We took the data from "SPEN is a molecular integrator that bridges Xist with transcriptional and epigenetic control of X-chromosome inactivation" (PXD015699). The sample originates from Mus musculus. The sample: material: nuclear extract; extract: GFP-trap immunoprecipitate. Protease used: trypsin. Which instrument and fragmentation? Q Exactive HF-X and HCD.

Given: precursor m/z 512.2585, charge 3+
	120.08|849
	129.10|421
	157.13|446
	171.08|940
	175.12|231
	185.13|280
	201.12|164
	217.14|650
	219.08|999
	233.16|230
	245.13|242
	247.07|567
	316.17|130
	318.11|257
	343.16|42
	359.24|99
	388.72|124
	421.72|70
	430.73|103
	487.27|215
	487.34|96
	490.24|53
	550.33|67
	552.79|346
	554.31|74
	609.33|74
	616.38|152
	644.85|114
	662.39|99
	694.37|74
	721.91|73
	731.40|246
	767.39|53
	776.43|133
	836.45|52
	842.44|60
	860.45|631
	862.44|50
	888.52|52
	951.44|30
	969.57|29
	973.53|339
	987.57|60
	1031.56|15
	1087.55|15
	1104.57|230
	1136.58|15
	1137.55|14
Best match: DMAIMIEDEKALR - near certain, 99%
Elemental formula: C64H111N17O22S2; Calculated monoisotopic mass: 1533.7531 Da; Error: +0.4 ppm; Share of listed intensity explained: 64%; Backbone bonds with an ion: 10 of 12; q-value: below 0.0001; Residues whose order the peaks leave open: D1-M2, A11-L12
Assigned peaks: y1 +R at 175.12, y3 +AL at 359.24, y4 +K at 487.34, y5 +E at 616.38, y6 +D at 731.40, y7 +E at 860.45, y7^2+ at 430.73, y8 +I at 973.53, y8^2+ at 487.27, y9 +M at 1104.57, y9^2+ at 552.79, y10^2+ +I at 609.33, y11^2+ +A at 644.85, b2 +DM at 247.07, b3 +A at 318.11, y7-H2O at 842.44, y7-H2O^2+ at 421.72, y9-NH3 at 1087.55, a2 at 219.08, internal AI-CO at 157.13, internal AI at 185.13, internal IM-CO at 217.14, internal IM at 245.13, internal MAI at 316.17